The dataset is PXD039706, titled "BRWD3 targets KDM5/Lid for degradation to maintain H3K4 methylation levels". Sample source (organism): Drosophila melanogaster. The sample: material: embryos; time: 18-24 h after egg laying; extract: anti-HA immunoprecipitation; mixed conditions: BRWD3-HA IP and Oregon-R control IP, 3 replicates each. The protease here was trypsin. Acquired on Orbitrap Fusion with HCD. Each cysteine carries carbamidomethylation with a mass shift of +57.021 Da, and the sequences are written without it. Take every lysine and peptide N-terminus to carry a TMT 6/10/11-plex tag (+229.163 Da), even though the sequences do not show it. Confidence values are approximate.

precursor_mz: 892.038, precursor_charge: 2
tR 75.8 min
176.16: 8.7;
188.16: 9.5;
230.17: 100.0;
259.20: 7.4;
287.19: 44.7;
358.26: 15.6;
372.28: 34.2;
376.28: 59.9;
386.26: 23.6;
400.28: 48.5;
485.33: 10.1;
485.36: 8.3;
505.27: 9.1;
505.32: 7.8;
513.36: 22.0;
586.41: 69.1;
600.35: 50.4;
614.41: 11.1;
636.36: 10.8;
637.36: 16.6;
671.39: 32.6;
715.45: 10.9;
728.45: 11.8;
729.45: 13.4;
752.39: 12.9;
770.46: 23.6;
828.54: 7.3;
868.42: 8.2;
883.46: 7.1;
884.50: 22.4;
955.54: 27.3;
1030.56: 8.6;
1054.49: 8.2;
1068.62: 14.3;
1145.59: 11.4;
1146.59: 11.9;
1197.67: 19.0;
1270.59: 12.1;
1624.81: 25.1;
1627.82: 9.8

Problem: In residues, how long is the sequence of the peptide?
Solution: 13 residues long.

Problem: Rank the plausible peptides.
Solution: GVVDAVNALEPIK
Confidence: firm, 99%
Other contenders: none

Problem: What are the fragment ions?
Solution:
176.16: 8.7 [none];
188.16: 9.5 [none];
230.17: 100.0 [whole tag];
259.20: 7.4 [a1];
287.19: 44.7 [b1];
358.26: 15.6 [a2];
372.28: 34.2 [none];
376.28: 59.9 [y1];
386.26: 23.6 [b2];
400.28: 48.5 [none];
485.33: 10.1 [b3];
485.36: 8.3 [none];
505.27: 9.1 [none];
505.32: 7.8 [none];
513.36: 22.0 [none];
586.41: 69.1 [y3];
600.35: 50.4 [b4];
614.41: 11.1 [none];
636.36: 10.8 [none];
637.36: 16.6 [none];
671.39: 32.6 [b5];
715.45: 10.9 [y4];
728.45: 11.8 [none];
729.45: 13.4 [none];
752.39: 12.9 [none];
770.46: 23.6 [b6];
828.54: 7.3 [y5];
868.42: 8.2 [none];
883.46: 7.1 [none];
884.50: 22.4 [b7];
955.54: 27.3 [b8];
1030.56: 8.6 [none];
1054.49: 8.2 [none];
1068.62: 14.3 [b9];
1145.59: 11.4 [none];
1146.59: 11.9 [none];
1197.67: 19.0 [b10];
1270.59: 12.1 [none];
1624.81: 25.1 [none];
1627.82: 9.8 [none]

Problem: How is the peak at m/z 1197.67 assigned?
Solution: m/z 1197.67 is identified as b10, representing the first 10 residues (GVVDAVNALE), charge 1+.